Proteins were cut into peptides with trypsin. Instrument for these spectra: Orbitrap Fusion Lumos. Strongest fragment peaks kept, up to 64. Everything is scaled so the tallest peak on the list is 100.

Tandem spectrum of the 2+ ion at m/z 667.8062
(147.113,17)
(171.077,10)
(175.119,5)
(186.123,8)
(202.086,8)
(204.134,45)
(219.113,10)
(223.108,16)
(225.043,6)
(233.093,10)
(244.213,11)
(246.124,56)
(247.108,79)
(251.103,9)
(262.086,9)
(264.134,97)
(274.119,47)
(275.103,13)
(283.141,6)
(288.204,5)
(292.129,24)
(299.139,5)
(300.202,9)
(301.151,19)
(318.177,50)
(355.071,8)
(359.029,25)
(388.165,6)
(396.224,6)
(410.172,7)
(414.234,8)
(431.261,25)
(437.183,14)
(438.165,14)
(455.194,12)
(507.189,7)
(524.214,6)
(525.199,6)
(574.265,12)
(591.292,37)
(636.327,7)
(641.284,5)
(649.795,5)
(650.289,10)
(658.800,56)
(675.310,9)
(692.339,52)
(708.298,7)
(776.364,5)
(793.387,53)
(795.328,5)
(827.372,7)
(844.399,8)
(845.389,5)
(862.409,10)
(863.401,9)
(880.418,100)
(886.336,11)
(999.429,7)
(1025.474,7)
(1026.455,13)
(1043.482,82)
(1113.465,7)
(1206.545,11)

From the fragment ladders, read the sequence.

For precursor m/z 667.8062 and charge 2+: neutral mass 1333.598 Da.

From a start of water plus a proton (19.018), the y ions read from the C-terminal end:
y1 147.113: +128.095 = K
y2 204.134: +57.021 = G
y3 318.177: +114.043 = N
y4 431.261: +113.084 = L/I
y5 591.292: +160.031 = C(+57.02)
y6 692.339: +101.047 = T
y7 793.387: +101.048 = T
y8 880.418: +87.031 = S
y9 1043.482: +163.064 = Y
y10 1206.545: +163.063 = Y
Delta (MH+ - last y): 128.06 = Q

From a start of one proton (1.007), the b ions read from the N-terminal end:
b2 292.129: +291.122 = a gap, perhaps Q + Y
b3 455.194: +163.065 = Y

Match: QYYSTTC[+57.0215]LNGK, calculated mass 1333.597 Da. Note that the steps do not separate L from I.

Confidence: very strong
Peak identities:
y1+	147.113
y2+	204.134
y3+	318.177
y4+	431.261
y5+	591.292
y6+	692.339
y7+	793.387
y8+	880.418
y9+	1043.482
y10+	1206.545
b2+	292.129
b3+	455.194
y2-H2O+	186.123
y3-NH3+	301.151
y4-NH3+	414.234
y5-NH3+	574.265
y6-NH3+	675.310
y7-NH3+	776.364
y8-H2O+	862.409
y8-NH3+	863.401
y9-H2O+	1025.474
y9-NH3+	1026.455
b2-H2O+	274.119
b2-NH3+	275.103
b3-H2O+	437.183
b3-NH3+	438.165
b4-H2O+	524.214
b4-NH3+	525.199
b7-H2O+	886.336
b8-H2O+	999.429
b9-H2O+	1113.465
a2+	264.134
precursor-H2O++	658.800
int YS-CO	223.108
int YS-H2O	233.093
int YS	251.103
int TC[+57.0215]	262.086
int C[+57.0215]LN	388.165